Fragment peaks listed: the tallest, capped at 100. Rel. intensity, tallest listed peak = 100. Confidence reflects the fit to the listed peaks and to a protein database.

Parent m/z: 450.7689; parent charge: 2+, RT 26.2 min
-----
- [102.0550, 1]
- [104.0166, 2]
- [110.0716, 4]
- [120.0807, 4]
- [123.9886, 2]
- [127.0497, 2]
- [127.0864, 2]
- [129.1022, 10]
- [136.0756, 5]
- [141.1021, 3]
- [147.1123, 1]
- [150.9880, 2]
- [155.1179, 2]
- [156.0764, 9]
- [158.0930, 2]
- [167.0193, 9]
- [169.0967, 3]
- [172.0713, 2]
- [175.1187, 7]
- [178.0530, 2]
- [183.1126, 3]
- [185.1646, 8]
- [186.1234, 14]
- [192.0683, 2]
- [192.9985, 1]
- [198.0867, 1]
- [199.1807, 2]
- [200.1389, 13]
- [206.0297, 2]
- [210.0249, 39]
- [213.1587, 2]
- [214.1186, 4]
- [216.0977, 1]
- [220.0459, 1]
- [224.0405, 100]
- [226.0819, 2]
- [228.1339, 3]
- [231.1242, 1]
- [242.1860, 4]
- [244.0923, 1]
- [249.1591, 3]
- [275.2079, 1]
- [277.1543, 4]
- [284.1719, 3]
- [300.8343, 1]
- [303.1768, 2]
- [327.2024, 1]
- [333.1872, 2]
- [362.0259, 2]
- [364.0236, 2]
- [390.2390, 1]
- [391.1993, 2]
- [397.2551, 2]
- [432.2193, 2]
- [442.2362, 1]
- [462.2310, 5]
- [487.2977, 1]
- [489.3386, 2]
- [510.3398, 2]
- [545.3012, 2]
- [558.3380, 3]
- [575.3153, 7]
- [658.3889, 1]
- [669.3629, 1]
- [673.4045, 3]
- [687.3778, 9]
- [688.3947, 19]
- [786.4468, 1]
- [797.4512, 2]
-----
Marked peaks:
m/z 156.08: y1
m/z 284.17: y2
m/z 397.26: y3
m/z 510.34: y4
m/z 673.40: y5
m/z 228.13: b2
m/z 391.20: b3
m/z 200.14: a2
m/z 110.07: imm. H
m/z 136.08: imm. Y
Best candidate: NLYIIKH
Assignment confidence: probable, 90%
Modified residues: none
Theoretical neutral mass: 899.5229 Da
Mass error: +0.4 ppm
Cleavages seen: 5 of 6
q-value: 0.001
Measured neutral mass: 899.523 Da
Residues whose order the peaks leave open: N1-L2

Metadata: Protease for the digest: trypsin. Run on Q Exactive HF.